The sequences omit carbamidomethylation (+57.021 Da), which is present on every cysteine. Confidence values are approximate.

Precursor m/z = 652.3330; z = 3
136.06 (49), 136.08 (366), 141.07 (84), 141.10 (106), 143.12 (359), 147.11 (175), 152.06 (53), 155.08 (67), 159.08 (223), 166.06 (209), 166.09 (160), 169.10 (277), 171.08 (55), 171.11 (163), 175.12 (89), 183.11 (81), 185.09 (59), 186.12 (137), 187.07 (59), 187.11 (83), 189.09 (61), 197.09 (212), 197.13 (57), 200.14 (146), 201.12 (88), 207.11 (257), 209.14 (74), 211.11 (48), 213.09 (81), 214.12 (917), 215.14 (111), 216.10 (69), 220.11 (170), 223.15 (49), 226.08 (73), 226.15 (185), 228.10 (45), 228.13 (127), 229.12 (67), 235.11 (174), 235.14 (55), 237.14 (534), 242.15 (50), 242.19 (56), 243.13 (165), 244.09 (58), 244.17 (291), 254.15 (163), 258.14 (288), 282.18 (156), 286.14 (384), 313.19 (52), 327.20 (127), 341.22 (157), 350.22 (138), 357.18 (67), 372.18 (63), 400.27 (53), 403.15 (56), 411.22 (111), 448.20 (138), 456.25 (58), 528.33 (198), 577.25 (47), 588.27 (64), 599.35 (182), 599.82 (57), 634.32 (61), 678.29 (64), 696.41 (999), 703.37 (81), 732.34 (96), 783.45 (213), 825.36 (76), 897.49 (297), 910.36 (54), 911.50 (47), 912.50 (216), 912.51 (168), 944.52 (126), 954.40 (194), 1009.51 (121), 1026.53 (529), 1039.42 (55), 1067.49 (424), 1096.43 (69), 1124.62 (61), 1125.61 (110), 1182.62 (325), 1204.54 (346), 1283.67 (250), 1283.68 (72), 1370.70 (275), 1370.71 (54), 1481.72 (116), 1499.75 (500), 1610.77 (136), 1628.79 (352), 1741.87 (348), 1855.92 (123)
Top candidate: VNLEESTGVENSPAGARPK 99%
Modified residues: none | Elemental formula: C81H135N25O31 | Monoisotopic mass: 1953.9756 Da | Explained intensity: 58% | Bond coverage: 16 of 18 | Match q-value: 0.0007 | Taxon: Mus musculus
Annotation:
y1 147.11
y2 244.17
y3 400.27
y5 528.33
y7 696.41
y8 783.45
y9 897.49
y10 1026.53
y11 1125.61
y12 1182.62
y13 1283.67
y14 1370.70
y15 1499.75
y16 1628.79
y17 1741.87
y18 1855.92
b2 214.12
b3 327.20
y2-H2O 226.15
y10-NH3 1009.51
y15-H2O 1481.72
y16-H2O 1610.77
b2-NH3 197.09
a2 186.12
int. TG-H2O 141.07
int. PA-CO 141.10
int. TG 159.08
int. PA 169.10
int. ST-H2O 171.08
int. SP 185.09
int. ST 189.09
int. NL-CO 200.14
int. VE-CO 201.12
int. VE-H2O 211.11
int. LE-CO 215.14
int. EN-CO 216.10
int. EN-H2O 226.08
int. NL 228.13
int. VE 229.12
int. LE 243.13
int. EN 244.09
int. TGV 258.14
int. GVE 286.14
int. NLE 357.18
int. LEE 372.18

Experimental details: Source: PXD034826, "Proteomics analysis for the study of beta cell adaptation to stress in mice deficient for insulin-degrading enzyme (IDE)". The origin of the sample is Mus musculus. The sample: strain: NOD; material: pancreatic islets. The digest was prepared with trypsin. MS instrument: timsTOF. Fragments with a clear isotope pattern were recalculated as singly charged ions.